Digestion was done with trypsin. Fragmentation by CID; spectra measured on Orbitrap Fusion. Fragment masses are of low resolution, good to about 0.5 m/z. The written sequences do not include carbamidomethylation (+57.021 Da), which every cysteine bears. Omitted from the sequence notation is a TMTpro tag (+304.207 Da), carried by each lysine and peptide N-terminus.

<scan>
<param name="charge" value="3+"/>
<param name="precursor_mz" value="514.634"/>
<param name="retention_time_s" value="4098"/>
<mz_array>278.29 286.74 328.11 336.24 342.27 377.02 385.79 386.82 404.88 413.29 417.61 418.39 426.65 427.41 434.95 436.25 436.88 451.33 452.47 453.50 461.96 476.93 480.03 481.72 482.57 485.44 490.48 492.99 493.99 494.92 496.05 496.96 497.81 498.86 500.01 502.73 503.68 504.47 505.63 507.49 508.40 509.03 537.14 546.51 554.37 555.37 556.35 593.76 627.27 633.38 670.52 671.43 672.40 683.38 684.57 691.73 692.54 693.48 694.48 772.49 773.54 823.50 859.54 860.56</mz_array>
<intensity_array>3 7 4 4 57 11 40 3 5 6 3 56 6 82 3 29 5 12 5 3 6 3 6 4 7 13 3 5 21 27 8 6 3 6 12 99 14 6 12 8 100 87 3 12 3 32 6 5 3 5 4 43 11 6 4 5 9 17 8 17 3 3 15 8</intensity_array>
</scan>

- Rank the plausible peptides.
  IHQSTYGK (almost certain, 99%)

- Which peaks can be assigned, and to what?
  342.27 [b3++]; 385.79 [b4++]; 418.39 [b1]; 427.41 [b5-H2O++]; 436.25 [b5++]; 451.33 [y1]; 452.47 [y1 isotope]; 485.44 [y6-H2O++]; 508.40 [y2]; 546.51 [b7++]; 555.37 [b2]; 556.35 [b2 isotope]; 671.43 [y3]; 672.40 [y3 isotope]; 683.38 [b3]; 772.49 [y4]; 773.54 [y4 isotope]; 859.54 [y5]; 860.56 [y5 isotope]